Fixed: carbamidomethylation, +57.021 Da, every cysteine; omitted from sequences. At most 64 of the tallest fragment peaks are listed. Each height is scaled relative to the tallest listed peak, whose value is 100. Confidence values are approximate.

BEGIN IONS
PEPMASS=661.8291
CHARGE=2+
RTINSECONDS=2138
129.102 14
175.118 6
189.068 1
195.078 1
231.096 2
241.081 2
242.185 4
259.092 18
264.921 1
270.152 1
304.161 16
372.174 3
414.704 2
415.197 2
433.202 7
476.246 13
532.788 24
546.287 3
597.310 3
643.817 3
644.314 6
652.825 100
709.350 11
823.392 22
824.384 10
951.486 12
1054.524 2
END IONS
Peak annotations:
175.118 y1+
304.161 y2+
433.202 y3+
546.287 y4+
709.350 y5+
823.392 y6+
951.486 y7+
476.246 y7++
532.788 y8++
597.310 y9++
259.092 b2+
372.174 b3+
241.081 b2-H2O+
231.096 a2+
652.825 p-H2O++
242.185 int. IK
Plausible peptides:
1. EEIKNYIEER (near certain)
Calculated mass: 1321.6514 Da
Matched intensity: 84%
Protein match: Guanine nucleotide-binding protein G(I)/G(S)/G(O) subunit gamma-11 (GNG11, P61952)
Protein positions: 38-47
Observed mass: 1321.644 Da
Order not fixed by the main ion series: none

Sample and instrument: In terms of species, the sample is from Homo sapiens. Frag. method: HCD.